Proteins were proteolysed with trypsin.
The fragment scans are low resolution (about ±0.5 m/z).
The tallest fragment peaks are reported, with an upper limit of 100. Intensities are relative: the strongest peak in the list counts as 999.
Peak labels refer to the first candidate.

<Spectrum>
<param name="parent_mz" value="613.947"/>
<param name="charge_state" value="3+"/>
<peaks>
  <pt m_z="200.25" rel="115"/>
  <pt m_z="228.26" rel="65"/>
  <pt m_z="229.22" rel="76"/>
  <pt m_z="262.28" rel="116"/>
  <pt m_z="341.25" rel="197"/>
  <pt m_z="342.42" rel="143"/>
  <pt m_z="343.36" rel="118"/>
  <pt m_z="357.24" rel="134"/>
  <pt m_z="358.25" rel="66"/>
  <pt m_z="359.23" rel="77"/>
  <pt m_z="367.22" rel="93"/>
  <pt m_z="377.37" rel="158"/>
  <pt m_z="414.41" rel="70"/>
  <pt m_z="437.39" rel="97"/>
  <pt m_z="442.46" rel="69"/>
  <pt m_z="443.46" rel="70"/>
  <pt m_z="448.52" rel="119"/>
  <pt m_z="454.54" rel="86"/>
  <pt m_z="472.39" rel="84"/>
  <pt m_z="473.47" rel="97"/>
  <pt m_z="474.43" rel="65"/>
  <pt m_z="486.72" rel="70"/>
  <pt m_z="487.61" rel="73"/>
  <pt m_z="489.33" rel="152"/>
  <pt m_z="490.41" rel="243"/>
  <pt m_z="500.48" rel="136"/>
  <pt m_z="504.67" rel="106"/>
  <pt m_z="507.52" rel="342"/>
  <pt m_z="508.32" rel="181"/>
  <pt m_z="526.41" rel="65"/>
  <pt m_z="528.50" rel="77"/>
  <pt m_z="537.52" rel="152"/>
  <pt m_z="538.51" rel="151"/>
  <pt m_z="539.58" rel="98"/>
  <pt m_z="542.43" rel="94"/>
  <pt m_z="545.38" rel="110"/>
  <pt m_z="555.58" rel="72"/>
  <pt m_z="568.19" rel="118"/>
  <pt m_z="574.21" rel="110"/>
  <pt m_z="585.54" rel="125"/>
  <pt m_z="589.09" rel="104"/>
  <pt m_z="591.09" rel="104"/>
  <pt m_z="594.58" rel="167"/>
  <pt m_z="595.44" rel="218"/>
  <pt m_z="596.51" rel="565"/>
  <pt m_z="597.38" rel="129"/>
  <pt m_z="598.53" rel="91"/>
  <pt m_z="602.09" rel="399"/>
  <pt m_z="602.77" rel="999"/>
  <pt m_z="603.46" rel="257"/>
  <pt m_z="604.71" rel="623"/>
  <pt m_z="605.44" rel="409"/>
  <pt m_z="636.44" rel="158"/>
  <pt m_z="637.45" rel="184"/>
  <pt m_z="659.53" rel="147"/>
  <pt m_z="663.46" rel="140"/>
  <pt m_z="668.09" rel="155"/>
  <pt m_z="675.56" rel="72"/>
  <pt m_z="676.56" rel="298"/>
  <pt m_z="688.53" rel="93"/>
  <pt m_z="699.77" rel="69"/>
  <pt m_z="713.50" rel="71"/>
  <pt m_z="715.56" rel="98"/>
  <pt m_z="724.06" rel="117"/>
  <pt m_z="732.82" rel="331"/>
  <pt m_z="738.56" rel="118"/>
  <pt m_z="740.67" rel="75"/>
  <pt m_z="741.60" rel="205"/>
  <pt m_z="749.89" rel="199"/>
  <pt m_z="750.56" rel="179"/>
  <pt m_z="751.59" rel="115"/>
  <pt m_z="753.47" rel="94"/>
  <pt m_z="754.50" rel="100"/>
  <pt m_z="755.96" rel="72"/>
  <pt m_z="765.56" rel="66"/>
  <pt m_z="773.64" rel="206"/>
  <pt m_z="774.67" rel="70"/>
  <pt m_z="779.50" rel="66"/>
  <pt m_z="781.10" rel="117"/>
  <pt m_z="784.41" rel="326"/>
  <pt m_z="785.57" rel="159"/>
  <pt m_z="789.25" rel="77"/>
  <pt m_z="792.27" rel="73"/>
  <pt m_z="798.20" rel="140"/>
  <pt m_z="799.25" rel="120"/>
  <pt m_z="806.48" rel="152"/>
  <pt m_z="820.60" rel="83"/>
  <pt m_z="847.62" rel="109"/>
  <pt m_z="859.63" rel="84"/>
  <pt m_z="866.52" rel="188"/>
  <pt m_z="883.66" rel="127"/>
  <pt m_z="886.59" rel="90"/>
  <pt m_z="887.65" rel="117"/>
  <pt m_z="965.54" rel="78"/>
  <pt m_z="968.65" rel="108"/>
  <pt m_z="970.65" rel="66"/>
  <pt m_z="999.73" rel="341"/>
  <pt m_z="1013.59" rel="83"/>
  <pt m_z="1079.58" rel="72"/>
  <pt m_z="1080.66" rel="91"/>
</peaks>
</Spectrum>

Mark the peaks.
- b2, 229.22
- y2, 262.28
- y3-H2O, 359.23
- y3, 377.37
- b4, 489.33
- y4, 490.41
- y9^2+, 545.38
- y10^2+, 602.77
- b5, 636.44
- b12^2+, 732.82
- y12^2+, 749.89
- y13^2+, 806.48

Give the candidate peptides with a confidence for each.
NNLFFDENNNQIDSR
Certainty: 0.99
Other possibilities: none in contention

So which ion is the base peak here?
m/z 602.77 is assigned as y10^2+, that is, the last 10 residues (DENNNQIDSR), charge 2+.

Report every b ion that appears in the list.
b2, b4, b5 and b12.